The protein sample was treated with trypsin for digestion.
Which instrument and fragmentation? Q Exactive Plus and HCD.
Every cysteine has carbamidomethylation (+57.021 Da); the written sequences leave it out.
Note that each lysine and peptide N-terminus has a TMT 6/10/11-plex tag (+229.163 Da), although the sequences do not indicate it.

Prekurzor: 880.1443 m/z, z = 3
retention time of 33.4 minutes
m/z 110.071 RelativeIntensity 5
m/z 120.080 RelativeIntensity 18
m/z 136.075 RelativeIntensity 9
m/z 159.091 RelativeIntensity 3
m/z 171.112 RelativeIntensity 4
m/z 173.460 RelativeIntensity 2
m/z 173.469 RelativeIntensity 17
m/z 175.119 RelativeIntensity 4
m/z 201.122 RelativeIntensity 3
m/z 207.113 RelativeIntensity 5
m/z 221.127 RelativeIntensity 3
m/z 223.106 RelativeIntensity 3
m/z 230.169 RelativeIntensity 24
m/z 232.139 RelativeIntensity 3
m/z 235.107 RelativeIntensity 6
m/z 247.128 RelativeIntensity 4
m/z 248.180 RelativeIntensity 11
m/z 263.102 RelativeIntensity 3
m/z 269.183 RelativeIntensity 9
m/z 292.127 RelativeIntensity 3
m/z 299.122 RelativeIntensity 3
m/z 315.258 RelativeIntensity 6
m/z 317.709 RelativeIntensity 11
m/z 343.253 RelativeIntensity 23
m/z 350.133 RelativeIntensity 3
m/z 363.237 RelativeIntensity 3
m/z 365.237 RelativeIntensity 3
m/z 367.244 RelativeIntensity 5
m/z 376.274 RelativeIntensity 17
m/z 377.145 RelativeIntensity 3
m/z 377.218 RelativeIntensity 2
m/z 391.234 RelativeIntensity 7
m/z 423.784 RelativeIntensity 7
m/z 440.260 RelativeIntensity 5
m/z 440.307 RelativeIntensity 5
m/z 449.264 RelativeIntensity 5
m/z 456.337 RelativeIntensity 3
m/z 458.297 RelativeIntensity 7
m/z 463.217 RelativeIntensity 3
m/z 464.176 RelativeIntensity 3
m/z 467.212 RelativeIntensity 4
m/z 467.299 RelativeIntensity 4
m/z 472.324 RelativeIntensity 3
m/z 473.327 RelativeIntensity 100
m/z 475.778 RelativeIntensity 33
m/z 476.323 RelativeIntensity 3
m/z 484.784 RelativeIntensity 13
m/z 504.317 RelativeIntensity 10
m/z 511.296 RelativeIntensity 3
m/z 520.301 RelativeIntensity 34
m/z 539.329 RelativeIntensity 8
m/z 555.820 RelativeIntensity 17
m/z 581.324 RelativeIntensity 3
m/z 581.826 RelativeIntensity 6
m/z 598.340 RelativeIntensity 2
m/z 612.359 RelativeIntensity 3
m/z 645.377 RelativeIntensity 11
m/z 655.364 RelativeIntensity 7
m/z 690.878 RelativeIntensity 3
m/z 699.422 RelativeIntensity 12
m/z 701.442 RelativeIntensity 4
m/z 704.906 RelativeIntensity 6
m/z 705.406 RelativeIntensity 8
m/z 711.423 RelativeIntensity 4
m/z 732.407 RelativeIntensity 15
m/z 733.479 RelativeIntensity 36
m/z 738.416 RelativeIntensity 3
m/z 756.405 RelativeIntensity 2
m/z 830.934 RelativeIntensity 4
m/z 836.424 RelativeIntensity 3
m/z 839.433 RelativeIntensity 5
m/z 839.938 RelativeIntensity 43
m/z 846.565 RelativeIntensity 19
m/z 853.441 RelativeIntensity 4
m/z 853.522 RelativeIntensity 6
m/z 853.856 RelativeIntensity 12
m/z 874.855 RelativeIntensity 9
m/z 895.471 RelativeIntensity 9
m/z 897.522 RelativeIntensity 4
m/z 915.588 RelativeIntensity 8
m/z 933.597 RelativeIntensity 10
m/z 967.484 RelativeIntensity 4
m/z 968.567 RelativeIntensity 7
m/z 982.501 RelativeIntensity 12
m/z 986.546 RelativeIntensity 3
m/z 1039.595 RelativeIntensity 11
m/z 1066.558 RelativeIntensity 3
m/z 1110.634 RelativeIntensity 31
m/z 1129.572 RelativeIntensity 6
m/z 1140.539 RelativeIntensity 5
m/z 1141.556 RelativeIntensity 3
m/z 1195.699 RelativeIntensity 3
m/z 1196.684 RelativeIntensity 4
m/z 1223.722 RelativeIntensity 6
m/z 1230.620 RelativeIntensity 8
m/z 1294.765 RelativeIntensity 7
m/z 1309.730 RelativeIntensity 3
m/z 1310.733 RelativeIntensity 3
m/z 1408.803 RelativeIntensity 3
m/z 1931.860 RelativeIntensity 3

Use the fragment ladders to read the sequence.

Given a precursor m/z of 880.1443 and a charge of 3+, the neutral mass equals 2637.411 Da.

y series, C-terminal end first, starting from the mass of water plus a proton (19.018):
y1 376.274: +357.256 = K(+229.16)
y2 473.327: +97.053 = P
y4 645.377: +172.050 = possibly D + G
y5 732.407: +87.030 = S
y6 895.471: +163.064 = Y
y7 982.501: +87.030 = S
y8 1129.572: +147.071 = F
y9 1230.620: +101.048 = T
Last y -> MH+ (whole peptide): 1407.80 = residues not identified by this step

b-ion series, N-terminus onward, starting at 1.007 (a proton):
b1 343.253: +342.246 = L/I with the terminal +229.16
b2 440.307: +97.054 = P
b? 733.479: +293.172 = possibly H + R
b? 846.565: +113.086 = L/I
b? 933.597: +87.032 = S
b? 1195.699: +262.102 = possibly D + F
b? 1309.730: +114.031 = N
b? 1408.803: +99.073 = V

These steps get as far as LP[293.172 Da]LS[262.102 Da]NVTFSYS[172.050 Da]PK, leaving the gaps open. I and L are not distinguished.

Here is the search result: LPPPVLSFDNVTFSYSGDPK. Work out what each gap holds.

PPV accounts for the 293.172 gap (calc. 293.174).
FD accounts for the 262.102 gap (calc. 262.095).
GD accounts for the 172.050 gap (calc. 172.048).
The peptide's calculated mass is 2637.410 Da.

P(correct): 99%
Explained peaks: 376.274 (y1 +K) | 473.327 (y2 +P) | 645.377 (y4 +GD) | 732.407 (y5 +S) | 895.471 (y6 +Y) | 982.501 (y7 +S) | 1129.572 (y8 +F) | 1230.620 (y9 +T) | 343.253 (b1 +L) | 440.307 (b2 +P) | 733.479 (b5 +PPV) | 846.565 (b6 +L) | 933.597 (b7 +S) | 1195.699 (b9 +FD) | 1309.730 (b10 +N) | 1408.803 (b11 +V) | 915.588 (b7-H2O) | 315.258 (a1) | 350.133 (internal-SFD) | 377.145 (internal-FDN) | 391.234 (internal-PPPV) | 463.217 (internal-LSFD) | 464.176 (internal-SFDN) | 504.317 (internal-PPPVL) | 120.080 (imm(F)) | 136.075 (imm(Y)) | 230.169 (cleaved tag) | 1310.733 (b10 iso1)